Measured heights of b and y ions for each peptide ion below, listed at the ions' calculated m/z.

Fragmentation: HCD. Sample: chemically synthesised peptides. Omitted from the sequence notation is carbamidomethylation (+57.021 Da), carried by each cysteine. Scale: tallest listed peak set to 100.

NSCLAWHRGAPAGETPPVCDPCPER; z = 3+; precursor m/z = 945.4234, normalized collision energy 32
175.1190 ... 7 <y1>;
362.1129 ... 7 <b3>;
565.2419 ... 7 <y9++>;
577.2697 ... 15 <b10++>;
613.7682 ... 69 <y10++>;
658.2977 ... 100 <y5>;
661.3146 ... 5 <b12++>;
754.3466 ... 17 <b14++>;
804.8704 ... 9 <b15++>;
983.4489 ... 7 <y18++>;
1051.9784 ... 9 <y19++>;
1088.9862 ... 13 <b20++>;
1129.4764 ... 30 <y9>;
1145.0181 ... 17 <y20++>;
1153.5320 ... 6 <b10>;
1180.5366 ... 18 <y21++>;
1226.5293 ... 43 <y10>;
1513.6410 ... 7 <y13>;
1608.7336 ... 6 <b15>

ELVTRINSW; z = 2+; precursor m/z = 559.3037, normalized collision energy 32
205.0972 ... 99 <y1>;
243.1339 ... 35 <b2>;
292.1292 ... 36 <y2>;
342.2024 ... 3 <b3>;
406.1721 ... 2 <y3>;
457.2587 ... 2 <b8++>;
599.3511 ... 7 <b5>;
675.3573 ... 15 <y5>;
712.4352 ... 5 <b6>;
776.4050 ... 83 <y6>;
826.4781 ... 18 <b7>;
875.4734 ... 100 <y7>;
913.5101 ... 24 <b8>;
988.5574 ... 6 <y8>

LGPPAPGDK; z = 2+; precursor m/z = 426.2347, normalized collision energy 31
147.1128 ... 11 <y1>;
171.1128 ... 8 <b2>;
268.1656 ... 2 <b3>;
292.6556 ... 8 <y6++>;
341.1819 ... 100 <y7++>;
416.2140 ... 26 <y4>;
487.2511 ... 5 <y5>;
584.3038 ... 48 <y6>;
681.3566 ... 14 <y7>;
738.3781 ... 17 <y8>

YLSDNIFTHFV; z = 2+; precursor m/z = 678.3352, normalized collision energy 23
118.0863 ... 1 <y1>;
265.1547 ... 3 <y2>;
277.1547 ... 41 <b2>;
364.1867 ... 5 <b3>;
402.2136 ... 7 <y3>;
479.2137 ... 4 <b4>;
503.2613 ... 8 <y4>;
540.2615 ... 3 <y9++>;
546.2615 ... 3 <b9++>;
593.2566 ... 4 <b5>;
596.8035 ... 5 <y10++>;
619.7957 ... 4 <b10++>;
650.3297 ... 29 <y5>;
706.3406 ... 8 <b6>;
763.4138 ... 6 <y6>;
853.4091 ... 1 <b7>;
877.4567 ... 8 <y7>;
954.4567 ... 1 <b8>;
992.4836 ... 10 <y8>;
1079.5156 ... 100 <y9>;
1091.5156 ... 3 <b9>;
1192.5997 ... 7 <y10>

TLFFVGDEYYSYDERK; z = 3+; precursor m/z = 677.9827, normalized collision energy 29
147.1128 ... 4 <y1>;
215.1390 ... 79 <b2>;
303.2139 ... 9 <y2>;
362.2074 ... 20 <b3>;
432.2565 ... 24 <y3>;
480.7247 ... 4 <y7++>;
509.2758 ... 4 <b4>;
547.2834 ... 10 <y4>;
562.2563 ... 5 <y8++>;
626.7776 ... 9 <y9++>;
684.2911 ... 8 <y10++>;
710.3468 ... 11 <y5>;
712.8019 ... 68 <y11++>;
762.3361 ... 95 <y12++>;
797.3788 ... 43 <y6>;
835.8703 ... 64 <y13++>;
909.4045 ... 100 <y14++>;
943.4176 ... 3 <b15++>;
960.4421 ... 38 <y7>;
965.9465 ... 3 <y15++>;
1123.5055 ... 25 <y8>;
1252.5481 ... 11 <y9>;
1367.5750 ... 8 <y10>;
1424.5964 ... 36 <y11>;
1523.6649 ... 13 <y12>

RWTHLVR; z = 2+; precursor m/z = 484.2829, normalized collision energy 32
175.1190 ... 100 <y1>;
274.1874 ... 4 <y2>;
291.1508 ... 20 <b4++>;
343.1877 ... 3 <b2>;
347.6928 ... 34 <b5++>;
397.2270 ... 10 <b6++>;
444.2354 ... 4 <b3>;
524.3303 ... 13 <y4>;
581.2943 ... 33 <b4>;
625.3780 ... 24 <y5>;
694.3784 ... 30 <b5>;
793.4468 ... 49 <b6>;
811.4573 ... 49 <y6>

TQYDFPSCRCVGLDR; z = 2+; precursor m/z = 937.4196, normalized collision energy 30
175.1190 ... 23 <y1>;
230.1135 ... 8 <b2>;
290.1459 ... 1 <y2>;
393.1768 ... 1 <b3>;
460.2514 ... 2 <y4>;
508.2038 ... 4 <b4>;
559.3198 ... 2 <y5>;
610.2872 ... 7 <y10++>;
683.8214 ... 100 <y11++>;
719.3505 ... 3 <y6>;
741.3348 ... 2 <y12++>;
822.8665 ... 1 <y13++>;
886.8958 ... 1 <y14++>;
1699.7203 ... 7 <b14>

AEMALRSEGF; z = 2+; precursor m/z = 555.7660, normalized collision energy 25
166.0863 ... 100 <y1>;
201.0870 ... 33 <b2>;
223.1077 ... 13 <y2>;
332.1275 ... 8 <b3>;
403.1646 ... 5 <b4>;
455.7262 ... 10 <y8++>;
595.2834 ... 11 <y5>;
672.3497 ... 7 <b6>;
708.3675 ... 18 <y6>;
779.4046 ... 35 <y7>;
888.4244 ... 12 <b8>;
910.4451 ... 49 <y8>

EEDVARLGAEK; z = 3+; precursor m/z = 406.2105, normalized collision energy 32
147.1128 ... 44 <y1>;
259.0925 ... 1 <b2>;
259.1526 ... 2 <y5++>;
276.1554 ... 8 <y2>;
337.2032 ... 13 <y6++>;
347.1925 ... 5 <y3>;
372.7218 ... 100 <y7++>;
374.1194 ... 1 <b3>;
404.2140 ... 14 <y4>;
422.2560 ... 42 <y8++>;
479.7694 ... 58 <y9++>;
517.2980 ... 9 <y5>;
544.2908 ... 6 <y10++>;
673.3992 ... 4 <y6>;
744.4363 ... 18 <y7>;
843.5047 ... 2 <y8>;
941.4687 ... 2 <b9>;
958.5316 ... 1 <y9>

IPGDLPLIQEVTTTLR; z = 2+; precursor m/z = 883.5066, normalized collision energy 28
175.1190 ... 10 <y1>;
211.1441 ... 15 <b2>;
383.1925 ... 60 <b4>;
389.2507 ... 8 <y3>;
490.2984 ... 11 <y4>;
496.2766 ... 49 <b5>;
591.3461 ... 7 <y5>;
593.3293 ... 8 <b6>;
635.8719 ... 29 <y11++>;
692.4139 ... 8 <y12++>;
706.4134 ... 11 <b7>;
819.4570 ... 14 <y7>;
826.9645 ... 81 <y15++>;
947.5156 ... 32 <y8>;
1060.5997 ... 13 <y9>;
1270.7366 ... 100 <y11>;
1383.8206 ... 12 <y12>

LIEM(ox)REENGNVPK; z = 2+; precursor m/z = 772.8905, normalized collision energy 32
147.1128 ... 8 <y1>;
227.1754 ... 6 <b2>;
244.1656 ... 100 <y2>;
343.2340 ... 3 <y3>;
516.2449 ... 2 <b8++>;
595.2852 ... 3 <y10++>;
601.7772 ... 7 <b10++>;
628.3413 ... 2 <y6>;
651.3113 ... 6 <b11++>;
917.4397 ... 2 <b7>;
1031.4827 ... 2 <b8>;
1202.5470 ... 16 <b10>;
1301.6155 ... 33 <b11>

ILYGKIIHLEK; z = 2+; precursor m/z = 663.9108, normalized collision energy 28
147.1128 ... 17 <y1>;
227.1754 ... 54 <b2>;
276.1554 ... 16 <y2>;
389.2395 ... 17 <y3>;
390.2387 ... 8 <b3>;
440.7844 ... 2 <y7++>;
447.2602 ... 4 <b4>;
469.2951 ... 9 <y8++>;
469.7947 ... 13 <b8++>;
526.2984 ... 24 <y4>;
550.8268 ... 100 <y9++>;
575.3552 ... 7 <b5>;
590.8581 ... 17 <b10++>;
607.3688 ... 46 <y10++>;
639.3824 ... 20 <y5>;
688.4392 ... 10 <b6>;
752.4665 ... 25 <y6>;
801.5233 ... 8 <b7>;
880.5615 ... 8 <y7>;
937.5829 ... 47 <y8>;
938.5822 ... 39 <b8>;
1051.6663 ... 12 <b9>;
1100.6462 ... 87 <y9>;
1180.7089 ... 7 <b10>;
1213.7303 ... 5 <y10>

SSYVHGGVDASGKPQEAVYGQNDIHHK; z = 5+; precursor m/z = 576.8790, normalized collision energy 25
147.1128 ... 17 <y1>;
175.0713 ... 80 <b2>;
267.6610 ... 6 <y4++>;
284.1717 ... 19 <y2>;
338.1347 ... 8 <b3>;
371.1808 ... 7 <y9+++>;
382.1959 ... 12 <y6++>;
394.1903 ... 15 <b8++>;
404.2036 ... 6 <y10+++>;
421.2306 ... 12 <y3>;
451.7038 ... 21 <b9++>;
474.7359 ... 58 <y8++>;
487.2223 ... 11 <b10++>;
530.7383 ... 9 <b11++>;
533.9181 ... 7 <b16+++>;
545.9340 ... 31 <y14+++>;
556.2676 ... 57 <y9++>;
605.8018 ... 19 <y10++>;
607.6395 ... 23 <y16+++>;
636.6501 ... 100 <y17+++>;
641.3204 ... 15 <y11++>;
649.3416 ... 14 <y5>;
660.3292 ... 83 <y18+++>;
688.3049 ... 31 <b7>;
698.6715 ... 92 <y19+++>;
763.3846 ... 25 <y6>;
769.7086 ... 22 <y22+++>;
787.3734 ... 30 <b8>;
815.3949 ... 24 <y23+++>;
818.3973 ... 54 <y14++>;
835.8921 ... 13 <b17++>;
902.4003 ... 14 <b9>;
948.4646 ... 31 <y8>;
1111.5280 ... 11 <y9>

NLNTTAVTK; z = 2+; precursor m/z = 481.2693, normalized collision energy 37
147.1128 ... 35 <y1>;
228.1343 ... 50 <b2>;
248.1605 ... 100 <y2>;
260.1605 ... 1 <y5++>;
310.6843 ... 1 <y6++>;
342.1772 ... 7 <b3>;
347.2289 ... 47 <y3>;
367.7058 ... 1 <y7++>;
418.2660 ... 40 <y4>;
443.2249 ... 2 <b4>;
519.3137 ... 27 <y5>;
544.2725 ... 1 <b5>;
620.3614 ... 27 <y6>;
734.4043 ... 47 <y7>;
847.4883 ... 2 <y8>